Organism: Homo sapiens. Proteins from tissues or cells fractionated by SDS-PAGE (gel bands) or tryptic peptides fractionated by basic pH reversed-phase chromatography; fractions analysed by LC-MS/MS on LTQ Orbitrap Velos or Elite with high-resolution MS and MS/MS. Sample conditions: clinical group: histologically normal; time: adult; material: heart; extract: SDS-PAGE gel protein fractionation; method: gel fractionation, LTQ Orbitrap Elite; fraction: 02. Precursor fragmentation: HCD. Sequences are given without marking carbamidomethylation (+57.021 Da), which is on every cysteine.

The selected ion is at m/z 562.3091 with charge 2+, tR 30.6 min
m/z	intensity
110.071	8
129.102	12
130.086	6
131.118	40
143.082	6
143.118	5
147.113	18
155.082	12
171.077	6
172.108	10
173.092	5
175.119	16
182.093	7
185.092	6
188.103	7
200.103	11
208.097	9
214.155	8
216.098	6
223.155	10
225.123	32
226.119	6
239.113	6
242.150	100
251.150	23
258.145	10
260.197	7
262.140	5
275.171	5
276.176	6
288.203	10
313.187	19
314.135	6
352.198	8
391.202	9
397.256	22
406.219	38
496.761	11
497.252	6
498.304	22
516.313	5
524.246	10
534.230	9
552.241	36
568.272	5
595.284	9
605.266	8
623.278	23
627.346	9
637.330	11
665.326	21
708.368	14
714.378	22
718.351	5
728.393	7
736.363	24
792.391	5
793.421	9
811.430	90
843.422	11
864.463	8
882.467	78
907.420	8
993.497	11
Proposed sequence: IQAPSETHIK (very strong)
PTMs: none; Elemental formula: C49H82N14O16; Error: +0.3 ppm; Share of listed intensity explained: 67%; Cleavages seen: 8 of 9; From protein: Titin (TTN, Q8WZ42); Precursor neutral mass: 1122.604 Da; Order taken from the database: I1-Q2
Peak identities: imm H at 110.071 | y1-H2O at 129.102 | y1-NH3 at 130.086 | y1 at 147.113 | internal QA-CO at 172.108 | internal PS at 185.092 | internal QA at 200.103 | a2 at 214.155 | internal HI-CO at 223.155 | b2-NH3 at 225.123 | internal TH at 239.113 | b2 at 242.150 | internal HI at 251.150 | y2 at 260.197 | b3 at 313.187 | internal PSE at 314.135 | internal THI at 352.198 | y3 at 397.256 | y7(2+) at 406.219 | y9-H2O(2+) at 496.761 | y9-NH3(2+) at 497.252 | y4 at 498.304 | internal PSETH at 552.241 | y5 at 627.346 | internal PSETHI at 665.326 | y6 at 714.378 | y7-H2O at 793.421 | y7 at 811.430 | y8-H2O at 864.463 | y8 at 882.467 | y9-NH3 at 993.497